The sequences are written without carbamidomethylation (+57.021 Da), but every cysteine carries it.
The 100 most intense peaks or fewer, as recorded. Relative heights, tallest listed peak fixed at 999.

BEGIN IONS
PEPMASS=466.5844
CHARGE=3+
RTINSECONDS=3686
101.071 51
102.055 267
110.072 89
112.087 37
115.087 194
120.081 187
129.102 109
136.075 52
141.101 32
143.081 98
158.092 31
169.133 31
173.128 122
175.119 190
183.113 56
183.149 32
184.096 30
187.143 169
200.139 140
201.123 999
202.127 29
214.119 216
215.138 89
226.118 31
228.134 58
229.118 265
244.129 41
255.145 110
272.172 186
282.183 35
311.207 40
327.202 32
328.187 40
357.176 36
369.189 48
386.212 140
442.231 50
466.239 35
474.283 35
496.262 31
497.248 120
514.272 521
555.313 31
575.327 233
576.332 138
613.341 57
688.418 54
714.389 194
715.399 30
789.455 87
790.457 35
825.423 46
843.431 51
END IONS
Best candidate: DLVNLETVQNPR (confidence 0.99)
Molecular formula: C59H100N18O21; Bond coverage: 10 of 11; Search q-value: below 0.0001; Order not fixed by the main ion series: D1-L2
Peaks accounted for: 101.07: imm. Q, 102.06: imm. E, 112.09: imm. R-17, 158.09: y(1)-17, 175.12: y(1), 200.14: internal NL-28, 201.12: a(2), 202.13: a(2)+i, 214.12: internal VN, 228.13: internal NL, 229.12: b(2), 255.15: y(2)-17, 272.17: y(2), 327.20: internal LVN, 328.19: b(3), 357.18: internal NLE, 369.19: y(3)-17, 386.21: y(3), 442.23: b(4), 496.26: y(4)-18, 497.25: y(4)-17, 514.27: y(4), 555.31: b(5), 613.34: y(5), 714.39: y(6), 715.40: y(6)+i, 825.42: y(7)-18, 843.43: y(7)

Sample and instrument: Species of origin: Microbacterium sp. Sample details: strain: HG3. Digestion was done with trypsin. Data acquired on Q Exactive HF.